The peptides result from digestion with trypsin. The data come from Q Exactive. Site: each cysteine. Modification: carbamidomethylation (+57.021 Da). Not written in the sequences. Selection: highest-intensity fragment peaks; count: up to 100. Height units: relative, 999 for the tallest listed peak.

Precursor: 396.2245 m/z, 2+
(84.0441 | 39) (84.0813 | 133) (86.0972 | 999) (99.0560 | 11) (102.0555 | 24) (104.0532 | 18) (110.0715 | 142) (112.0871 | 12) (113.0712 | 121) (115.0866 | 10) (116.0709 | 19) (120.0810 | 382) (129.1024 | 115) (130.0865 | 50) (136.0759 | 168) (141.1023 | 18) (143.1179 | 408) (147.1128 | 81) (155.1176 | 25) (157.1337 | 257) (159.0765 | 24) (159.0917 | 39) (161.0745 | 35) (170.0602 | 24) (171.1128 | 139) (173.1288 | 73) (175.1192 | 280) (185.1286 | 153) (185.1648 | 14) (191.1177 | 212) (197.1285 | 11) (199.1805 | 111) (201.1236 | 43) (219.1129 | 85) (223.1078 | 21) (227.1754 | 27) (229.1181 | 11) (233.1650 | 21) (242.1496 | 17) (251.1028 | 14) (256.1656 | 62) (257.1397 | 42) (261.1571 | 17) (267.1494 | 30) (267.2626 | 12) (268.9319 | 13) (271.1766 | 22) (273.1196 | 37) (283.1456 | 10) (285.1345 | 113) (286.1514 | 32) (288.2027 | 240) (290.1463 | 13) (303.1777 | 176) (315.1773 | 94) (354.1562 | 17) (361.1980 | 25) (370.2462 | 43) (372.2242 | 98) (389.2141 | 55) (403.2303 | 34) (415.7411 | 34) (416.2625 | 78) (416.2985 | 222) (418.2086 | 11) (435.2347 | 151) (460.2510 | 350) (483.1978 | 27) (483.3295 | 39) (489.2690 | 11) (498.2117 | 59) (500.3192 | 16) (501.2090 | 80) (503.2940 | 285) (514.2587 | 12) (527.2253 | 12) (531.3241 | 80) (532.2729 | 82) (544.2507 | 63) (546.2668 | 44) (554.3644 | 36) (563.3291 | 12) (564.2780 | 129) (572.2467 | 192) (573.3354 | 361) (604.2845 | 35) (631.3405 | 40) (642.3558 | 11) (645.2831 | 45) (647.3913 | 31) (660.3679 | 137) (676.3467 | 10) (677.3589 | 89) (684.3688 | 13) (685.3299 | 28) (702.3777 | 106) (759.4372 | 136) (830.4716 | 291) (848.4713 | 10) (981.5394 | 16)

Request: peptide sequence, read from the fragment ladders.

The precursor at m/z 396.2245, charge 2+, has a neutral mass of 790.434 Da.

y ladder, starting at 19.018 for water plus a proton, read from the C-terminus:
y1 175.1192: +156.1014 = R
y2 290.1463: +115.0271 = D
y3 389.2141: +99.0678 = V
y4 460.2510: +71.0369 = A
y5 573.3354: +113.0844 = L/I
Last y ion to whole peptide (MH+): 218.11 = a gap that fits A + F (order open)

b ions, from the N-terminus, starting at a proton (1.007):
b2 219.1129: +218.1056 = a gap that fits A + F (order open)
b4 403.2303: +184.1174 = a gap that fits A + L/I (order open)
From the final b ion to the full peptide (MH+, water subtracted): 370.20 = residues left unassigned

Sequence with mass gaps: <218.1056>LAVDR. Mass does not tell L from I, so L stands for either.

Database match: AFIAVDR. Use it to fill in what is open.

AF weighs 218.106, for the gap of 218.1056.
The peptide's calculated mass is 790.434 Da.

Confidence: 0.95
Annotation:
mz,ion
175.1192,y1
290.1463,y2
389.2141,y3
460.2510,y4
573.3354,y5
219.1129,b2
403.2303,b4
273.1196,y2-NH3
191.1177,a2
86.0972,immonium L/I
112.0871,immonium R-NH3
120.0810,immonium F
Probable second peptide in the scan: AVAIAVEDIRK, 3+, precursor 395.57. Ions: y1 147.1128, b2 171.1128, b3 242.1496, y3 416.2985, y4 531.3241, y5 660.3679, y6 759.4372, y7 830.4716